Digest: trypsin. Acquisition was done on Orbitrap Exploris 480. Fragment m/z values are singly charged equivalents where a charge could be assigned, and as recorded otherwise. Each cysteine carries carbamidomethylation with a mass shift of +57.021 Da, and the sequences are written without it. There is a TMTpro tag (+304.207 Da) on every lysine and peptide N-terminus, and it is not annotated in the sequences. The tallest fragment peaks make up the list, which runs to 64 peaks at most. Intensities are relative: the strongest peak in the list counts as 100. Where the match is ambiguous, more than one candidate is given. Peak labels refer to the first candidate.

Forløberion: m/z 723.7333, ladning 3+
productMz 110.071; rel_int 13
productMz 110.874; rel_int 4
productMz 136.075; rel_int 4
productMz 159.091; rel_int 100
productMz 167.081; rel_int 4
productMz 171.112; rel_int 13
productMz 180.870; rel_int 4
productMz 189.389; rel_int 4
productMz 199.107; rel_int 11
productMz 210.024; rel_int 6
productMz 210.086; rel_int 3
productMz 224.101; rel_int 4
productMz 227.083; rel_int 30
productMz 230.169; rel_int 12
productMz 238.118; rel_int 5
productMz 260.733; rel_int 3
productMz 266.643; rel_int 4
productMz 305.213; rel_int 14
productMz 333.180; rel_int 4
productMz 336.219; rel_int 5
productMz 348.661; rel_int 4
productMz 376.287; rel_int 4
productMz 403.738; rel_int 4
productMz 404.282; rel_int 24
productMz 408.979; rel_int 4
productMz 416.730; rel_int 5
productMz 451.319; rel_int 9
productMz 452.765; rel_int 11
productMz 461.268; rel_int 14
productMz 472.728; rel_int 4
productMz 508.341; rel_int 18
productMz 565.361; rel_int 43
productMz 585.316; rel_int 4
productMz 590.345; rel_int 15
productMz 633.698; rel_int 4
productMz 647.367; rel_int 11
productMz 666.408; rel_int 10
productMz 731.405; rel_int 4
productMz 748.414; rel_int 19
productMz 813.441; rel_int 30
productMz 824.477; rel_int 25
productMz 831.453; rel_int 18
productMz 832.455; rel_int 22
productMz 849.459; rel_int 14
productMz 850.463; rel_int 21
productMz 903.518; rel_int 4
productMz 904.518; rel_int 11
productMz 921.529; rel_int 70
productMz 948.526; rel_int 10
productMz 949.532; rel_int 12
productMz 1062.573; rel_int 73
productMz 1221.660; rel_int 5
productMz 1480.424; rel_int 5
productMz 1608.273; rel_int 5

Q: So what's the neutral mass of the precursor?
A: First m/z − 1.00728, then × 3: 2168.178 Da.

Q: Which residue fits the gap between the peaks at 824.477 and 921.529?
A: A gap of 97.052 fits proline (P), residue mass 97.053.

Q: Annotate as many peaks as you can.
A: 451.319 y1 +K, 508.341 y2 +G, 565.361 y3 +G, 666.408 y4 +T, 824.477 y6 +TG, 921.529 y7 +P, 461.268 y7++, 1221.660 y9 +NW, 404.282 b1 +V, 590.345 b3 +GE, 647.367 b4 +G, 748.414 b5 +T, 849.459 b6 +T, 948.526 b7 +V, 1062.573 b8 +N, 403.738 y6-H2O++, 903.518 y7-H2O, 831.453 b6-H2O, 376.287 a1, 171.112 int(PT-CO), 199.107 int(PT), 159.091 Imm-W, 305.213 cleaved tag, 949.532 b7 M+1

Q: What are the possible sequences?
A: {"VGEGTTVNWPTGTGGK": "99%"}

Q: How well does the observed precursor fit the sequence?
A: Error +2.7 ppm vs. calculated m/z 723.7314.

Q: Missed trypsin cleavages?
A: Missed cleavages: none.